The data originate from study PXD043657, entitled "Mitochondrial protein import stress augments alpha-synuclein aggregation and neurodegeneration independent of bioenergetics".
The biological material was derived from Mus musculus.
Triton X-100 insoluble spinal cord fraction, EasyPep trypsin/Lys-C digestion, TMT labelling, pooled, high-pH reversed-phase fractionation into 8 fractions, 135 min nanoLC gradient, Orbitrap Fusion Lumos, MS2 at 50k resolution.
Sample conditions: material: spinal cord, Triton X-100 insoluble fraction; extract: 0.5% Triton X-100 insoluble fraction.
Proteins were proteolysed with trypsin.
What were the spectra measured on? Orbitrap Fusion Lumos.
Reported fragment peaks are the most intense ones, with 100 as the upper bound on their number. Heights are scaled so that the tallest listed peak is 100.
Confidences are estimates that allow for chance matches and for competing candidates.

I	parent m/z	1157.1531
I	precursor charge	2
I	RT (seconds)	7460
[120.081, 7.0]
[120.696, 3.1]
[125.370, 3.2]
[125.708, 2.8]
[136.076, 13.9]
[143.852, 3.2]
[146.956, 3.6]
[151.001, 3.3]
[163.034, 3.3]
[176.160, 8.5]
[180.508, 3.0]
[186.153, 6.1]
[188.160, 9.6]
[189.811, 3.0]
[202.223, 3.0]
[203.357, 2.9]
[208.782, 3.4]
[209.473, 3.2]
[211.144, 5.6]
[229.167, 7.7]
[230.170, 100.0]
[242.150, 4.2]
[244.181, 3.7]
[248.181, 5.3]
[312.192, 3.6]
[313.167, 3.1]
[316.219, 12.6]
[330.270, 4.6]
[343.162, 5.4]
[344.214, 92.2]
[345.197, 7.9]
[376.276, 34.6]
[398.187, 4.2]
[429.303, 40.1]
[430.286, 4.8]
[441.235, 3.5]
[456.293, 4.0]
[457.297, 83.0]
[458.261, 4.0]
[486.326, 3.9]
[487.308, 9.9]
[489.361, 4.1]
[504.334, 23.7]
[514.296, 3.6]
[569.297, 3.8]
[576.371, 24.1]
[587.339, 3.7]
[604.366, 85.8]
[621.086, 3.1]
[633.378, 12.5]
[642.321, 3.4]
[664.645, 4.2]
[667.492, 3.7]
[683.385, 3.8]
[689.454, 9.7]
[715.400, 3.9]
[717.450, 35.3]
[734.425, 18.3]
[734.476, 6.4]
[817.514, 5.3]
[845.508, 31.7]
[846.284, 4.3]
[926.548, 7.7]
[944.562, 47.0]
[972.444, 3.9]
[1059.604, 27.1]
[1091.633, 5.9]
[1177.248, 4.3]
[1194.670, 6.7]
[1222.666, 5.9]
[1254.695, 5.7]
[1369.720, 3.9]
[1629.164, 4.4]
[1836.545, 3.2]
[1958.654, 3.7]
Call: [+229.1629]-NLFIQVDYFPLTEQK[+229.1629]
Match probability: 99%
PTMs: a TMT 6/10/11-plex tag on the N-terminus and a TMT 6/10/11-plex tag on K15; Calculated monoisotopic mass: 2312.2822 Da; Share of listed intensity explained: 76%; Backbone bonds with an ion: 11 of 14; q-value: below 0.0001; Source protein: Contactin-associated protein 1 (Cntnap1, O54991); Organism: Mus musculus; Observed mass: 2312.292 Da
Interpreted peaks: 120.081: F immonium; 136.076: Y immonium; 211.144: int(PL); 230.170: cleaved tag; 242.150: int(IQ); 312.192: int(PLT); 316.219: a1; 343.162: int(QVD); 344.214: b1; 376.276: y1; 429.303: a2; 441.235: int(PLTE); 457.297: b2; 486.326: y2-H2O; 487.308: y2-NH3; 504.334: y2; 569.297: int(PLTEQ); 576.371: a3; 587.339: b3-NH3; 604.366: b3; 633.378: y3; 689.454: a4; 717.450: b4; 734.425: y4; 817.514: a5; 845.508: b5; 1059.604: b7; 1091.633: y7; 1194.670: a8; 1222.666: b8; 1254.695: y8